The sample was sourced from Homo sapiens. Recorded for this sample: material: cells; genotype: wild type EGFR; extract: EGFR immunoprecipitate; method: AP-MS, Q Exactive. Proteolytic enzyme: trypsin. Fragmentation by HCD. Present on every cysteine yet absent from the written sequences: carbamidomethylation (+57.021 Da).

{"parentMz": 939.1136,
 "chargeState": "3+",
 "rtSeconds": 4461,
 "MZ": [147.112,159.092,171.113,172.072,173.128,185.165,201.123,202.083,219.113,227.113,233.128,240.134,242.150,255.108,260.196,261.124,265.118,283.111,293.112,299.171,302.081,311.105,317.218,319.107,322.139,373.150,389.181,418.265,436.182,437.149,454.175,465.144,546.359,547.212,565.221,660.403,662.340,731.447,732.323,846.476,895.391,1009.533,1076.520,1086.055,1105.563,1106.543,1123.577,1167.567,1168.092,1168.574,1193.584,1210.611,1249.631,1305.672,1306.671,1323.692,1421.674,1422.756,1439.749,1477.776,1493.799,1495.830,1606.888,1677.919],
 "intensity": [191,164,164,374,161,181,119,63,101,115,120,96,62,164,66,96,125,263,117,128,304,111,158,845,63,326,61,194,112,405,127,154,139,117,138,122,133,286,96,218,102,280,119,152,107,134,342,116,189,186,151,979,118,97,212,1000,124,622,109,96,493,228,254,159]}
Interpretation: GNM(ox)YYENSYALAVLSNYDANKTGLK
Conf.: 0.99
Modifications: oxidation on M3; Formula: C124H187N31O42S; Calculated mass: 2814.3171 Da; Error: +0.7 ppm; Backbone bonds with an ion: 19 of 24; Protein: Epidermal growth factor receptor (EGFR, P00533); Protein positions: 109-133; Taxon: Homo sapiens; Measured neutral mass: 2814.319 Da; Residues whose order the peaks leave open: G1-N2, E6-Y9
Peak annotations:
- 147.112: y1
- 171.113: int. AV
- 172.072: b2
- 201.123: y4-NH3++
- 202.083: int. NS
- 255.108: b3-CH4SO
- 260.196: y2
- 265.118: int. YE-CO
- 283.111: int. M(ox)Y-CO
- 293.112: int. YE
- 302.081: b3-NH3
- 311.105: int. M(ox)Y
- 317.218: y3
- 319.107: b3
- 322.139: int. SYA
- 418.265: y4
- 436.182: int. NSYA
- 465.144: b4-NH3
- 546.359: y5
- 660.403: y6
- 662.340: y12++
- 731.447: y7
- 846.476: y8
- 1009.533: y9
- 1086.055: y20++
- 1105.563: y10-H2O
- 1106.543: y10-NH3
- 1123.577: y10
- 1193.584: y11-NH3
- 1210.611: y11
- 1305.672: y12-H2O
- 1306.671: y12-NH3
- 1323.692: y12
- 1422.756: y13
- 1493.799: y14
- 1606.888: y15
- 1677.919: y16